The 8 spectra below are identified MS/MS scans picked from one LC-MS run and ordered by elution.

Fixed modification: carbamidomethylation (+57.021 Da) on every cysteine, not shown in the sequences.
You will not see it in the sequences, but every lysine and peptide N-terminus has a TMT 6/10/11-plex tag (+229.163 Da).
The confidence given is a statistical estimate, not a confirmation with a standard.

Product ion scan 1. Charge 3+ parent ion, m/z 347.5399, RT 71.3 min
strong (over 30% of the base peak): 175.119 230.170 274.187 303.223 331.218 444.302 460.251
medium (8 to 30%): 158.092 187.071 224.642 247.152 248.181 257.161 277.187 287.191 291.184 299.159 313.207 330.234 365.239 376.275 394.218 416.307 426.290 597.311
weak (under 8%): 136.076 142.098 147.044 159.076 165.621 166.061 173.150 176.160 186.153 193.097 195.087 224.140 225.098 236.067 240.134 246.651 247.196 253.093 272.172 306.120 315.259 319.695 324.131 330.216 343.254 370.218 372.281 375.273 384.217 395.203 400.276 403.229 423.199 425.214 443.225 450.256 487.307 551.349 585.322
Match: TLHGEVR
How sure: high
Theoretical neutral mass: 1039.5977 Da
Bonds covered: 6 of 6
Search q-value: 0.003
Species: Homo sapiens
Peptide ends: one end was not made by the enzyme
Identified fragments: 158.092 = y1-NH3 | 159.076 = int(GE-CO) | 175.119 = y1 | 187.071 = int(GE) | 195.087 = int(HG) | 230.170 = tag ion | 257.161 = y2-NH3 | 274.187 = y2 | 291.184 = b3++ | 299.159 = y5++ | 303.223 = a1 | 306.120 = int(HGE-H2O) | 319.695 = b4++ | 324.131 = int(HGE) | 331.218 = b1 | 384.217 = b5++ | 403.229 = y3 | 416.307 = a2 | 423.199 = int(HGEV) | 426.290 = b2-H2O | 443.225 = y4-NH3 | 444.302 = b2 | 460.251 = y4 | 597.311 = y5

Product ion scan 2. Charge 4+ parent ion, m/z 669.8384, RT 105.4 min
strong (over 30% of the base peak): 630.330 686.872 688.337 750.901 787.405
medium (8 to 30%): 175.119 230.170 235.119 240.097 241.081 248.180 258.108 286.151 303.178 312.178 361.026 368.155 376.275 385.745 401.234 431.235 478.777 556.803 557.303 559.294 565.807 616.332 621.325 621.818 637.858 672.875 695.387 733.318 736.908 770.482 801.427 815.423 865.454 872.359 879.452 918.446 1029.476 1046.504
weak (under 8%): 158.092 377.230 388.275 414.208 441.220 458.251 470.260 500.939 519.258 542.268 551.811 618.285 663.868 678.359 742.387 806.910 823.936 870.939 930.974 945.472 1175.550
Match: RRLDGESSELQEQMVEQQQR with an M+1 precursor
How sure: high
Theoretical neutral mass: 2674.3296 Da
Bonds covered: 14 of 19
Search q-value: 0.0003
Species: Homo sapiens
Identified fragments: 158.092 = y1-NH3 | 175.119 = y1 | 230.170 = tag ion | 240.097 = int(QE-H2O) | 258.108 = int(QE) | 286.151 = y2-NH3 | 303.178 = y2 | 377.230 = b4-NH3++ | 385.745 = b4++ | 414.208 = y3-NH3 | 431.235 = y3 | 458.251 = b10+++ | 470.260 = b6-NH3++ | 478.777 = b6++ | 500.939 = b11+++ | 542.268 = y4-NH3 | 556.803 = b8-H2O++ | 557.303 = b8-H2O++ 13C | 559.294 = y4 | 565.807 = b8++ | 621.325 = b9-H2O++ | 621.818 = b9-NH3++ | 630.330 = b9++ | 678.359 = b10-NH3++ | 686.872 = b10++ | 688.337 = y5 | 742.387 = b11-NH3++ | 750.901 = b11++ | 770.482 = b4 | 787.405 = y6 | 806.910 = b12-NH3++ | 815.423 = b12++ | 870.939 = b13-NH3++ | 879.452 = b13++ | 918.446 = y7 | 1029.476 = y8-NH3 | 1046.504 = y8 | 1175.550 = y9

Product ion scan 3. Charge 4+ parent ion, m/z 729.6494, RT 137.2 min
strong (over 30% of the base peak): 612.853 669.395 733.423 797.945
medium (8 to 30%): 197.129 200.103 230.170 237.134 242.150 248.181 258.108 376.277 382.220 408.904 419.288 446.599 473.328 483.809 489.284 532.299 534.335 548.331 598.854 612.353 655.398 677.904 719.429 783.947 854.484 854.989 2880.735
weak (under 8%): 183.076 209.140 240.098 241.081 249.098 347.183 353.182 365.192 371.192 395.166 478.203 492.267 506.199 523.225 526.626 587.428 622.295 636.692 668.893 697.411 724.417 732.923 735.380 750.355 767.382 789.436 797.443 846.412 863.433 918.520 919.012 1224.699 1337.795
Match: KLHEEEIQELQAQIQEQHVQ
How sure: high
Theoretical neutral mass: 2914.5554 Da
Bonds covered: 10 of 19
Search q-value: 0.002
Species: Homo sapiens
Peptide ends: one end was not made by the enzyme
Identified fragments: 200.103 = int(QA) | 209.140 = int(HV-CO) | 230.170 = tag ion | 237.134 = int(HV) | 240.098 = int(QE-H2O) | 242.150 = int(IQ) | 258.108 = int(QE) | 353.182 = int(EIQ-H2O) | 365.192 = y3-H2O | 371.192 = int(EIQ) | 395.166 = int(EQH) | 408.904 = b6+++ | 419.288 = b3++ | 446.599 = b7+++ | 483.809 = b4++ | 489.284 = b8+++ | 523.225 = int(QEQH) | 532.299 = b9+++ | 548.331 = b5++ | 587.428 = b1 | 612.853 = b6++ | 622.295 = y5-H2O | 669.395 = b7++ | 724.417 = b8-H2O++ | 733.423 = b8++ | 750.355 = y6-H2O | 789.436 = b9-NH3++ | 797.945 = b9++ | 854.484 = b10++ | 854.989 = b10++ 13C | 863.433 = y7-H2O | 918.520 = b11++ | 1224.699 = b6

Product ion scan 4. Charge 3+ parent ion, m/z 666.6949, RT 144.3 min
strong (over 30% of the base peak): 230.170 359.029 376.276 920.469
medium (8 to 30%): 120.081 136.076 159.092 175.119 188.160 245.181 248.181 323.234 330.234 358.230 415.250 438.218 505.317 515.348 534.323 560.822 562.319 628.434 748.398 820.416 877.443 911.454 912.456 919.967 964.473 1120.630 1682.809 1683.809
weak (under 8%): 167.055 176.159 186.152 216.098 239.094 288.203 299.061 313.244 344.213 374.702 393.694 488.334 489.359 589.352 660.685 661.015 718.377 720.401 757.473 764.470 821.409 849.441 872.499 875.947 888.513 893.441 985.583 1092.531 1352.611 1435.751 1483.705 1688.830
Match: QGFWESQMELRK with an M+1 precursor
How sure: high
Theoretical neutral mass: 1996.0606 Da
Bonds covered: 9 of 11
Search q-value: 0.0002
Species: Homo sapiens
Identified fragments: 120.081 = imm(F) | 159.092 = imm(W) | 216.098 = int(SQ) | 230.170 = tag ion | 323.234 = y3++ | 330.234 = a1 | 358.230 = b1 | 376.276 = y1 | 415.250 = b2 | 515.348 = y2-NH3 | 534.323 = a3 | 560.822 = y7++ | 562.319 = b3 | 628.434 = y3-NH3 | 660.685 = precursor-NH3+++ | 661.015 = precursor-NH3+++ 13C | 718.377 = y9++ | 720.401 = a4 | 748.398 = b4 | 757.473 = y4-NH3 | 820.416 = y11++ | 849.441 = a5 | 877.443 = b5 | 888.513 = y5-NH3 | 964.473 = b6 | 1092.531 = b7 | 1120.630 = y7 | 1352.611 = b9 | 1435.751 = y9

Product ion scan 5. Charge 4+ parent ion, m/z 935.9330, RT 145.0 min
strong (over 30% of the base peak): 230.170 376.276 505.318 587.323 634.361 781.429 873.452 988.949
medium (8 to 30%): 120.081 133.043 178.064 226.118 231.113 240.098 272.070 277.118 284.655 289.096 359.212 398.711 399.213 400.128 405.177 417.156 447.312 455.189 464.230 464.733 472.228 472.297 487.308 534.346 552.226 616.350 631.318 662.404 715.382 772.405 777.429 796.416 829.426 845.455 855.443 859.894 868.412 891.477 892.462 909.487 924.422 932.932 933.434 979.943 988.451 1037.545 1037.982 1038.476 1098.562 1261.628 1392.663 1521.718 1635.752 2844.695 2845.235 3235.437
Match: ELDQGTPQYMENM[+15.9949]EQVFEQCQQFEEK with an M+1 precursor
How sure: fairly high
Theoretical neutral mass: 3738.6894 Da
Bonds covered: 17 of 25
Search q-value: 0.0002
Species: Homo sapiens
Identified fragments: 120.081 = imm(F) | 133.043 = imm(C(cam)) | 226.118 = int(PQ) | 230.170 = tag ion | 277.118 = int(FE) | 289.096 = int(QC) | 359.212 = b1 | 376.276 = y1 | 405.177 = int(FEQ) | 417.156 = int(QCQ) | 472.297 = b2 | 487.308 = y2-H2O | 505.318 = y2 | 587.323 = b3 | 616.350 = y3-H2O | 634.361 = y3 | 715.382 = b4 | 772.405 = b5 | 781.429 = y4 | 845.455 = a6 | 855.443 = b6-H2O | 873.452 = b6 | 891.477 = y5-H2O | 892.462 = y5-NH3 | 909.487 = y5 | 1037.545 = y6 | 1098.562 = b8 | 1261.628 = b9 | 1392.663 = b10 | 1521.718 = b11 | 1635.752 = b12

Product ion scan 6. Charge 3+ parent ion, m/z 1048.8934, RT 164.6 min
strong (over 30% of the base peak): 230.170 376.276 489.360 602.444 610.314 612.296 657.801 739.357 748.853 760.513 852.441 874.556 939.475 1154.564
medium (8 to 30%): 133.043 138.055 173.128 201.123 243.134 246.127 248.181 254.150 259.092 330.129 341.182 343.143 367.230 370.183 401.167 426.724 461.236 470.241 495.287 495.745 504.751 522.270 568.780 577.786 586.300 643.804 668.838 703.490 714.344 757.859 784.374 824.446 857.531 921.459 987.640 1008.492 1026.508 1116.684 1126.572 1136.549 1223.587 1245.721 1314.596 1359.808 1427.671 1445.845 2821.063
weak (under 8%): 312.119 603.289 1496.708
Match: HQDEISSQCISALSLEEINGTILK with an M+1 precursor
How sure: high
Theoretical neutral mass: 3142.6586 Da
Bonds covered: 21 of 23
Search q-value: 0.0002
Species: Homo sapiens
Identified fragments: 133.043 = imm(C(cam)) | 173.128 = int(IS-CO) | 201.123 = int(IS) | 230.170 = tag ion | 243.134 = int(EI) | 259.092 = int(EE) | 367.230 = b1 | 370.183 = b4++ | 376.276 = y1 | 426.724 = b5++ | 461.236 = b6-H2O++ | 470.241 = b6++ | 489.360 = y2 | 495.287 = b2 | 504.751 = b7-H2O++ | 568.780 = b8-H2O++ | 577.786 = b8++ | 602.444 = y3 | 610.314 = b3 | 657.801 = b9++ | 703.490 = y4 | 714.344 = b10++ | 739.357 = b4 | 748.853 = b11-H2O++ | 757.859 = b11++ | 760.513 = y5 | 784.374 = b12-H2O++ | 824.446 = a5 | 852.441 = b5 | 857.531 = y6-NH3 | 874.556 = y6 | 921.459 = b6-H2O | 939.475 = b6 | 987.640 = y7 | 1008.492 = b7-H2O | 1026.508 = b7 | 1116.684 = y8 | 1126.572 = a8 | 1136.549 = b8-H2O | 1154.564 = b8 | 1245.721 = y9 | 1314.596 = b9 | 1427.671 = b10 | 1445.845 = y11 | 1496.708 = b11-H2O

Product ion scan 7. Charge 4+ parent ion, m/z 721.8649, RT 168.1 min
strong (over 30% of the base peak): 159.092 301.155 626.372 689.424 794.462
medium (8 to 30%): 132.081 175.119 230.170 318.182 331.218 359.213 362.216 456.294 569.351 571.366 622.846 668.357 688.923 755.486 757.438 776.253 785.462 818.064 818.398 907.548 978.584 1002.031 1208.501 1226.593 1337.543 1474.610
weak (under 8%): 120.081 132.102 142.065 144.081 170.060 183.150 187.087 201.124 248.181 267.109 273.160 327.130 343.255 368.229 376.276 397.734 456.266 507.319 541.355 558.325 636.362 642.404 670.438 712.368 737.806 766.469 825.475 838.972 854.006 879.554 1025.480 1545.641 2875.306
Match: EPLGPALAHELRYPGGDCSSDIWI with an M+2 precursor
How sure: high
Theoretical neutral mass: 2881.4272 Da
Bonds covered: 15 of 23
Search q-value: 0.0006
Species: Homo sapiens
Identified fragments: 132.102 = y1 | 159.092 = imm(W) | 230.170 = tag ion | 267.109 = int(HE) | 318.182 = y2 | 327.130 = int(PGGD) | 331.218 = a1 | 359.213 = b1 | 456.266 = b2 | 541.355 = a3 | 558.325 = b9++ | 569.351 = b3 | 622.846 = b10++ | 626.372 = b4 | 668.357 = b17+++ | 757.438 = b12++ | 766.469 = a6 | 794.462 = b6 | 818.064 = b21+++ | 818.398 = b21+++ 13C | 838.972 = b13++ | 879.554 = a7 | 907.548 = b7 | 978.584 = b8 | 1002.031 = b17++ | 1226.593 = b21++

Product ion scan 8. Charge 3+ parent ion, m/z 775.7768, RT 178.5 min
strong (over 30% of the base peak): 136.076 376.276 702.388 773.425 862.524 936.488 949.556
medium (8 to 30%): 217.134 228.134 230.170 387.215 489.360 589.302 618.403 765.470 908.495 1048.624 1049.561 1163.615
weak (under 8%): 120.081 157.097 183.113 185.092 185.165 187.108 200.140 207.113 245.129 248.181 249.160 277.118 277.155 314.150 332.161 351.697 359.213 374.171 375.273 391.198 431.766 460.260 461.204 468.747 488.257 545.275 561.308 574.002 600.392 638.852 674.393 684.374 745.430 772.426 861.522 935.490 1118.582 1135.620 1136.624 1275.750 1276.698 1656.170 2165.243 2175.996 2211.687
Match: EETLAYLNIVSPFELK with an M+1 precursor
How sure: high
Theoretical neutral mass: 2323.3081 Da
Bonds covered: 15 of 15
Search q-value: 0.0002
Species: Homo sapiens
Identified fragments: 120.081 = imm(F) | 136.076 = imm(Y) | 157.097 = int(SP-CO) | 185.092 = int(SP) | 187.108 = int(VS) | 200.140 = int(LN-CO) | 217.134 = int(PF-CO) | 228.134 = int(LN) | 230.170 = tag ion | 245.129 = int(PF) | 249.160 = int(YL-CO) | 277.118 = int(FE) | 277.155 = int(YL) | 314.150 = int(SPF-H2O) | 332.161 = int(SPF) | 359.213 = b1 | 374.171 = int(PFE) | 376.276 = y1 | 391.198 = int(YLN) | 431.766 = y5++ | 460.260 = a2 | 461.204 = int(SPFE) | 488.257 = b2 | 489.360 = y2 | 561.308 = a3 | 589.302 = b3 | 600.392 = y3-H2O | 618.403 = y3 | 674.393 = a4 | 684.374 = b4-H2O | 702.388 = b4 | 745.430 = a5 | 765.470 = y4 | 773.425 = b5 | 862.524 = y5 | 908.495 = a6 | 936.488 = b6 | 949.556 = y6 | 1048.624 = y7 | 1135.620 = a8 | 1136.624 = a8 13C | 1163.615 = b8 | 1275.750 = y9 | 1276.698 = b9

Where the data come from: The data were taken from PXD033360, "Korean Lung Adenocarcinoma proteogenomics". Biological source: Homo sapiens. Conditions of this sample: material: lung tissue; clinical group: never-smoker lung adenocarcinoma without EGFR or ALK alteration; extract: tryptic peptides, high-pH reversed-phase fraction, global proteome; fraction: 9. Proteins were cut into peptides with trypsin. Which instrument and fragmentation? Q Exactive and HCD.